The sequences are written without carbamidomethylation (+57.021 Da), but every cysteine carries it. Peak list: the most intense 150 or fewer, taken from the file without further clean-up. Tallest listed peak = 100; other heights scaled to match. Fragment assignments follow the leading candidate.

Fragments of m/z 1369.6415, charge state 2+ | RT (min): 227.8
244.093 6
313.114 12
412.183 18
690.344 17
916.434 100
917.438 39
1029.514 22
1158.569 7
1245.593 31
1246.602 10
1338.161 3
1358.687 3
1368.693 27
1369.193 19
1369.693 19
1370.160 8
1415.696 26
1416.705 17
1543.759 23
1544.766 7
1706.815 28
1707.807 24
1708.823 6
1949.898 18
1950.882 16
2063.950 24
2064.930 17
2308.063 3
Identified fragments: 690.344 [y(6)]; 916.434 [y(8) +PE]; 1029.514 [y(9) +L]; 1158.569 [y(10) +E]; 1245.593 [y(11) +S]; 1358.687 [y(12) +L]; 1415.696 [y(13) +G]; 1543.759 [y(14) +Q]; 1706.815 [y(15) +Y]; 1949.898 [y(17) +GW]; 2063.950 [y(18) +N]; 2308.063 [y(20) +ML]; 244.093 [b(2) +NE]; 313.114 [b(3)-H2O]; 412.183 [b(4)-H2O]; 917.438 [y(8) M+1]; 1246.602 [y(11) M+1]; 1416.705 [y(13) M+1]; 1544.766 [y(14) M+1]; 1707.807 [y(15) M+1]; 1708.823 [y(15) M+2]
Top candidate: NESVMLNGWYQGLSELPEGTELDR with an M+1 precursor (prob. 90%)
Modified residues: none | Molecular formula: C118H181N31O42S | Bonds covered: 13 of 23

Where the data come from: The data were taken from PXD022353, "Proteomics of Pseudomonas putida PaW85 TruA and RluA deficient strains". Sample: Pseudomonas putida KT2440. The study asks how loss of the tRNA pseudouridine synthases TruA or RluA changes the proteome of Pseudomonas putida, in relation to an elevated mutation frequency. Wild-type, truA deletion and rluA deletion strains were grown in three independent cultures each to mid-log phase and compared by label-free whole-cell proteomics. Cleaved with trypsin. For these measurements the instrument was LTQ Orbitrap XL.